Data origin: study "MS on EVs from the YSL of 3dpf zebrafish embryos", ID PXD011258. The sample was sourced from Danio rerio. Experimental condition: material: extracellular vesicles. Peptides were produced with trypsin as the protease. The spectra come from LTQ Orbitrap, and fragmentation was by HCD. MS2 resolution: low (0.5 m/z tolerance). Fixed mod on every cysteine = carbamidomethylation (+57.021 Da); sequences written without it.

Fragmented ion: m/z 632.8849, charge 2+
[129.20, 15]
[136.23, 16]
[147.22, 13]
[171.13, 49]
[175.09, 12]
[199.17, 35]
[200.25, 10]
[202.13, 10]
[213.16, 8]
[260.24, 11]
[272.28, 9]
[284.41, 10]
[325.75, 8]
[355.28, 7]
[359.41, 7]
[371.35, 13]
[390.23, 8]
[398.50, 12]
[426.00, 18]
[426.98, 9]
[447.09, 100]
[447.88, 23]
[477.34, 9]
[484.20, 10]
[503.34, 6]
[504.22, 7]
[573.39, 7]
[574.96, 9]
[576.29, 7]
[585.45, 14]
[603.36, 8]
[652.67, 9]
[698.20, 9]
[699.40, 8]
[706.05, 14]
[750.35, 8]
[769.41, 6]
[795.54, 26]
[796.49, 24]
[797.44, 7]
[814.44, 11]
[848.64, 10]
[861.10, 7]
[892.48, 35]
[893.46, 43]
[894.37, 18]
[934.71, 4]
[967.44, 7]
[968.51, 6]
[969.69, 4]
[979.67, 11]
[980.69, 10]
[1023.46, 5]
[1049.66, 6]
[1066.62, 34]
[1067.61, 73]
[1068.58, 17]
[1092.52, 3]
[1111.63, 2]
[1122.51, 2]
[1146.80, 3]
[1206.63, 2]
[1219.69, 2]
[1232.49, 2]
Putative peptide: VVSSPPITLPVR
Certainty: 99%
Mods: none
Molecular formula: C58H101N15O16
Backbone bonds with an ion: 8 of 11
Source protein: Dyslexia-associated protein KIAA0319-like protein homolog isoform X1 (kiaa0319l, A0AB32TA74)
Residues: 597-608
Protein's organism: Danio rerio
Measured neutral mass: 1263.755 Da
Order taken from the database: P6-I7, P10-V11
Peak identities: 175.09 y1, 371.35 y3, 484.20 y4, 585.45 y5, 795.54 y7, 398.50 y7(2+), 892.48 y8, 447.09 y8(2+), 979.67 y9, 1066.62 y10, 199.17 b2, 1049.66 y10-NH3, 355.28 b4-H2O, 171.13 a2